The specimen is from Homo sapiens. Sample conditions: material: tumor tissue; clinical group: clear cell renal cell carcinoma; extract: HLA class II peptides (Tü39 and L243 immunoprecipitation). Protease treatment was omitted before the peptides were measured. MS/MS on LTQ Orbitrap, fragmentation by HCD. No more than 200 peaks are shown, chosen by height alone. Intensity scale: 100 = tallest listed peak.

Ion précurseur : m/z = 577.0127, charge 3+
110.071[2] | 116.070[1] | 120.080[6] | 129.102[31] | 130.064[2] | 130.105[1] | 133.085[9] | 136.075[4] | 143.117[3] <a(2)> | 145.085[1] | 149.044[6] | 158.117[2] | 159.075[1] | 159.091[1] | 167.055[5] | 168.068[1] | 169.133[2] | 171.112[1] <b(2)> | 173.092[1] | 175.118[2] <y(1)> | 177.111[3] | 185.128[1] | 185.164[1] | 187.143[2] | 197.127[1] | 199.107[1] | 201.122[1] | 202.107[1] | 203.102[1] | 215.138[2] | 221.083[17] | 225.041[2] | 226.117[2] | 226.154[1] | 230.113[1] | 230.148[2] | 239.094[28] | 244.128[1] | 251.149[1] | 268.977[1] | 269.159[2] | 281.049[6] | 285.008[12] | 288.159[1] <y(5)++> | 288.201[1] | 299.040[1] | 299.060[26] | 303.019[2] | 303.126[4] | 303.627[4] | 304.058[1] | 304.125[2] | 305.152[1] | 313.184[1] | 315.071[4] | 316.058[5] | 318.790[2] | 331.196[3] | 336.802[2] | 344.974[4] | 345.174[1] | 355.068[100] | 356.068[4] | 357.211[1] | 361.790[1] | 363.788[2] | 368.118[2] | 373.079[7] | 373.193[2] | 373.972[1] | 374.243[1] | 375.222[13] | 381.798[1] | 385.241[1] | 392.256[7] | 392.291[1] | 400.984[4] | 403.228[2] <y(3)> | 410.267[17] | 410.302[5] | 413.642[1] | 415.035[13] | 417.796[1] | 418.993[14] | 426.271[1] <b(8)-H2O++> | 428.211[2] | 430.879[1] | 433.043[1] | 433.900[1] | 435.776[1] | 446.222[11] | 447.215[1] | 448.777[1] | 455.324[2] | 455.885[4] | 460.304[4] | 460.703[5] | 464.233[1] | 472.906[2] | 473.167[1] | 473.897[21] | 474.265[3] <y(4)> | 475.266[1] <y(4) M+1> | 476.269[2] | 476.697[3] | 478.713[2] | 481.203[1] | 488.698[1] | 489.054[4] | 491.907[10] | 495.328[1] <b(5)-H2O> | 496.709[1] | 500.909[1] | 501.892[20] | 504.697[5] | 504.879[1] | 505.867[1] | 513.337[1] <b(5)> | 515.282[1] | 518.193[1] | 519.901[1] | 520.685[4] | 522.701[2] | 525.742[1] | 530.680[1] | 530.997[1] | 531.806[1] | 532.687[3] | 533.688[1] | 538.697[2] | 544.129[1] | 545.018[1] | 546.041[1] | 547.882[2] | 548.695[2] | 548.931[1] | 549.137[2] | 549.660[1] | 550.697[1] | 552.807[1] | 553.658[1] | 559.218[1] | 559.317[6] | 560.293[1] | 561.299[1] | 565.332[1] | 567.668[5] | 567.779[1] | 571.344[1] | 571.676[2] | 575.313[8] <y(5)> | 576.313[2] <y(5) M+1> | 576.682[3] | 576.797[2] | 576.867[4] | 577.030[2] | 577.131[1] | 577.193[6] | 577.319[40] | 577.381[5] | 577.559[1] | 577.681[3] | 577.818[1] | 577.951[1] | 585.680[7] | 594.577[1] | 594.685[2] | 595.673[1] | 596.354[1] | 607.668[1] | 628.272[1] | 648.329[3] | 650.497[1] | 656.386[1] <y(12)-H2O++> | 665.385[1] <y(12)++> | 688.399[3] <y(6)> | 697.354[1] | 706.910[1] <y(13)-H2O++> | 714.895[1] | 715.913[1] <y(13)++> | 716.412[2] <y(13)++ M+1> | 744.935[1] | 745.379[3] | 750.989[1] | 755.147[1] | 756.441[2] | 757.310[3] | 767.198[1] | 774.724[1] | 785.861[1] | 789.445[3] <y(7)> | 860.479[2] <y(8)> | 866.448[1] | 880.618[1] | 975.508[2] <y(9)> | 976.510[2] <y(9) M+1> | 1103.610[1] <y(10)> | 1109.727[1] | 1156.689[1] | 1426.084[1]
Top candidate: GLKTILKDATLTALDR
Confidence: 90%
Monoisotopic mass: 1728.0145 Da
Error: +1.0 ppm
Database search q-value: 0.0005
Protein match: Trifunctional enzyme subunit alpha, mitochondrial (HADHA, P40939)
Residues: 384-399
Precursor neutral mass: 1728.016 Da